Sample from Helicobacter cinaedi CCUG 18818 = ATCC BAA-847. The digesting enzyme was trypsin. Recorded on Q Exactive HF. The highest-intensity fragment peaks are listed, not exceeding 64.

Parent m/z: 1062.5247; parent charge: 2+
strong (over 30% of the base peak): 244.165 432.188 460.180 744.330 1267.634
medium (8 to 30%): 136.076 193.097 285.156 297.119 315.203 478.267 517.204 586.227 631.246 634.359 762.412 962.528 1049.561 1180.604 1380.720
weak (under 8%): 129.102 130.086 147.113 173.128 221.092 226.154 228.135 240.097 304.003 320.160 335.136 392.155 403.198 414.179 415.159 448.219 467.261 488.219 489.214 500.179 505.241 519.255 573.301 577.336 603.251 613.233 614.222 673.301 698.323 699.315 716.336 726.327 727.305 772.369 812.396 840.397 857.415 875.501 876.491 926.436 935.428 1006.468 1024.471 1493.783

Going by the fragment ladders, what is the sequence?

The neutral mass of the precursor (m/z 1062.5247, 2+) is 2123.035 Da.

y ladder (C-terminus first), start = water + proton (19.018):
y1 147.113: +128.095 = K
y2 244.165: +97.052 = P
y3 315.203: +71.038 = A
y4 478.267: +163.064 = Y
y5 577.336: +99.069 = V
y6 634.359: +57.023 = G
y7 762.412: +128.053 = Q
y8 875.501: +113.089 = L/I
y9 962.528: +87.027 = S
y10 1049.561: +87.033 = S
y11 1180.604: +131.043 = M
y12 1267.634: +87.030 = S
y13 1380.720: +113.086 = L/I
Between the last y ion and the whole peptide (MH+): 743.32 = a stretch that the mass alone does not identify

Start at 1.007 (a proton) and follow the b series from the N-terminus:
b ion 240.097: +239.090 = a stretch that the mass alone does not identify
b ion 297.119: +57.022 = G
b ion 460.180: +163.061 = Y
b ion 517.204: +57.024 = G
b ion 631.246: +114.042 = N
b ion 744.330: +113.084 = L/I
b ion 857.415: +113.085 = L/I

Sequence with mass gaps: {239.090}GYGNLLSMSSLQGVYAPK. Read L as L or I.

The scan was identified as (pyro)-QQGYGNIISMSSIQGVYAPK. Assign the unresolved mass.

239.090: (pyro)-QQ, 239.091 by calculation
Calculated mass 2123.036 Da; observed 2123.035 Da.

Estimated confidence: 0.99
Marked peaks:
129.102	y1-H2O
130.086	y1-NH3
136.076	imm. Y
147.113	y1
193.097	internal GY-CO
221.092	internal GY
226.154	y2-H2O
228.135	internal NI
240.097	b2
244.165	y2
285.156	internal GNI
297.119	b3
315.203	y3
320.160	internal GVY
335.136	internal YGN
392.155	internal GYGN
432.188	a4
448.219	internal YGNI
460.180	b4
478.267	y4
500.179	b5-NH3
517.204	b5
577.336	y5
603.251	a6
613.233	b6-H2O
614.222	b6-NH3
631.246	b6
634.359	y6
716.336	a7
726.327	b7-H2O
727.305	b7-NH3
744.330	b7
762.412	y7
857.415	b8
875.501	y8
926.436	b9-H2O
962.528	y9
1049.561	y10
1180.604	y11
1267.634	y12
1380.720	y13